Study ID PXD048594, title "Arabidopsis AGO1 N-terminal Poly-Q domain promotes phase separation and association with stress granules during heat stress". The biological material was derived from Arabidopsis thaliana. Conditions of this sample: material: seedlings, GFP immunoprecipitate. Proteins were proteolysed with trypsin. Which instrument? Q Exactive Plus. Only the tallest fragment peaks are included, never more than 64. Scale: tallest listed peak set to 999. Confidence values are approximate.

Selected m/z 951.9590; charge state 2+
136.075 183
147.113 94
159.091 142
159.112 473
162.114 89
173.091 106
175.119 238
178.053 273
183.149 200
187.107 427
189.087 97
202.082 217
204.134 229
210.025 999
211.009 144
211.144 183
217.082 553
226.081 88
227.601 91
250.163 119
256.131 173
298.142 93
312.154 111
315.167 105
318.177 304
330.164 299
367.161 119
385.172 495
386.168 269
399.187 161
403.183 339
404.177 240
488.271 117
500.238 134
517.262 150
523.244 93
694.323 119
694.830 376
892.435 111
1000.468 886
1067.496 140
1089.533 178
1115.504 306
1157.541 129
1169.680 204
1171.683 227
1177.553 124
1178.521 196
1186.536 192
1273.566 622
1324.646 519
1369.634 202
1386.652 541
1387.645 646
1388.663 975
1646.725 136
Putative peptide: TTSNILSADPYSLSYDR (confidence 90%)
Modified residues: none
Molecular formula: C82H127N21O31
Precursor error: +1.4 ppm
Share of listed intensity explained: 32%
Bonds covered: 7 of 16
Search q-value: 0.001
Order taken from the database: T1-N4, P10-D16
Fragment assignments: y_8 (1000.468); y_12 iso1 (1387.645); y_11 (1273.566); y_12 (1386.652); y_9 (1115.504); b_4-H2O (386.168); b_4 (404.177); y_1 (175.119); y_12-NH3 (1369.634); y_10 (1186.536); imm(Y) (136.075); b_5 (517.262); b_5-NH3 (500.238); y_16-H2O^2 (892.435); int. SNI (315.167)